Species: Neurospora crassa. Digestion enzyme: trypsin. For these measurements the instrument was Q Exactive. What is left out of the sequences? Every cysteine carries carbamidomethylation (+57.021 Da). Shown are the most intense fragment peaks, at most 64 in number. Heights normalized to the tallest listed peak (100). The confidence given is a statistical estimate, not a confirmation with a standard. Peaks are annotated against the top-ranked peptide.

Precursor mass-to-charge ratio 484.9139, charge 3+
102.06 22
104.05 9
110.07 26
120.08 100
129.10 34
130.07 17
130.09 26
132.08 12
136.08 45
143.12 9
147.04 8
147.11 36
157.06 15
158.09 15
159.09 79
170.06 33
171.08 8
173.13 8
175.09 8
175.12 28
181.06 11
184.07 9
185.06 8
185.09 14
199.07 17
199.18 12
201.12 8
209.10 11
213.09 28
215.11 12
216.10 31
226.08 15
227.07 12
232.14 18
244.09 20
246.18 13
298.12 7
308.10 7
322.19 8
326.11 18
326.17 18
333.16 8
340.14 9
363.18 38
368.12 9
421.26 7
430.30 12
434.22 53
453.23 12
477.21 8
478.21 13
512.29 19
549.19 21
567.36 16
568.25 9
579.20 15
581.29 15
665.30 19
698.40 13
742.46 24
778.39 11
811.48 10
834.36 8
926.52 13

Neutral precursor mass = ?
Result 1451.720 Da; calc: (m/z − 1.00728) × 3.

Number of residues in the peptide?
12 residues long.

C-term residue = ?
Lysine, symbol K.

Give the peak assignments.
mz,ion
147.11,y1
246.18,y2
430.30,y4
567.36,y5
698.40,y6
811.48,y7
926.52,y8
512.29,y9²⁺
244.09,b2
129.10,y1-H2O
130.09,y1-NH3
226.08,b2-H2O
227.07,b2-NH3
216.10,a2
322.19,internal HAL
326.17,internal PDL
340.14,internal MHA
421.26,internal HALV
453.23,internal LMHA
102.06,Imm-E
104.05,Imm-M
110.07,Imm-H
159.09,Imm-W

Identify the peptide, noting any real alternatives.
1. NEWPDLMHALVK	near certain

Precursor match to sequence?
The calculated value is m/z 484.9150, and the resulting error is -2.2 ppm.